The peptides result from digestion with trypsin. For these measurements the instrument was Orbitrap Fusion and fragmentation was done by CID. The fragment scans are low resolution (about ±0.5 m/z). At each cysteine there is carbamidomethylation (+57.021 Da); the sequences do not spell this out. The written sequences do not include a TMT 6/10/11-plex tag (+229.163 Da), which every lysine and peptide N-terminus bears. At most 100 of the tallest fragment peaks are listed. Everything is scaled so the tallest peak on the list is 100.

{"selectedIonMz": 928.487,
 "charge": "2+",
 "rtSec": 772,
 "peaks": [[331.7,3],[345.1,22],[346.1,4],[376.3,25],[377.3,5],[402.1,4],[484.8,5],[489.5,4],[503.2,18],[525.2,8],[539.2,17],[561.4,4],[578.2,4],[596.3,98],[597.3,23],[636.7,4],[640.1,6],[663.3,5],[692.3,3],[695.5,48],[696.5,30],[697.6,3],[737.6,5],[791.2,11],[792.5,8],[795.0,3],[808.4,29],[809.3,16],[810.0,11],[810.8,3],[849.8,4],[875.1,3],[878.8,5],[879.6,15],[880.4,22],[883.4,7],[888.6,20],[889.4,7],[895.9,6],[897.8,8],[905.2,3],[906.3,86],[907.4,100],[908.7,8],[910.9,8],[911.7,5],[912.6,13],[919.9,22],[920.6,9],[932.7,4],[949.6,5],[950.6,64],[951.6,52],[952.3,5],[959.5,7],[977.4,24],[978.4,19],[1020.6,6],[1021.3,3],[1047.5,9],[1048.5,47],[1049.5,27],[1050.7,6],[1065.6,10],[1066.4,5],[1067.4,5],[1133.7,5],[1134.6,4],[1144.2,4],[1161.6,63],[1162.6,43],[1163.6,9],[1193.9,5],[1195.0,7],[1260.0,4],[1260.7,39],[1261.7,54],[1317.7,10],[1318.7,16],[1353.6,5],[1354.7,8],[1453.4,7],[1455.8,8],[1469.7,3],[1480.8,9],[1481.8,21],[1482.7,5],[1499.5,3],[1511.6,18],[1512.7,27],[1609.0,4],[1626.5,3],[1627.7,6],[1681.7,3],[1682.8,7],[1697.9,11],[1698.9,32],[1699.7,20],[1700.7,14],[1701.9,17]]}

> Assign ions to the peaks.
376.3 = y(1) +K; 539.2 = y(2) +Y; 596.3 = y(3) +G; 695.5 = y(4) +V; 808.4 = y(5) +I; 879.6 = y(6) +A; 950.6 = y(7) +A; 1065.6 = y(8) +D; 1193.9 = y(9) +Q; 1353.6 = y(10) +C; 1511.6 = y(12) +GT; 345.1 = b(1) +D; 402.1 = b(2) +G; 503.2 = b(3) +T; 663.3 = b(4) +C; 791.2 = b(5) +Q; 906.3 = b(6) +D; 977.4 = b(7) +A; 1048.5 = b(8) +A; 1161.6 = b(9) +I; 1260.7 = b(10) +V; 1317.7 = b(11) +G; 1480.8 = b(12) +Y; 888.6 = b(6)-H2O; 959.5 = b(7)-H2O; 1020.6 = a(8); 377.3 = y(1) iso1; 597.3 = y(3) iso1; 809.3 = y(5) iso1; 978.4 = b(7) iso1; 1049.5 = b(8) iso1; 1162.6 = b(9) iso1

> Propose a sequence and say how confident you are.
1) DGTCQDAAIVGYK - high

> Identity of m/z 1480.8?
The peak at m/z 1480.8 comes from b(12), that is, the first 12 residues (DGTCQDAAIVGY), charge 1+.

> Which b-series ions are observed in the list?
b1, b2, b3, b4, b5, b6, b7, b8, b9, b10, b11 and b12.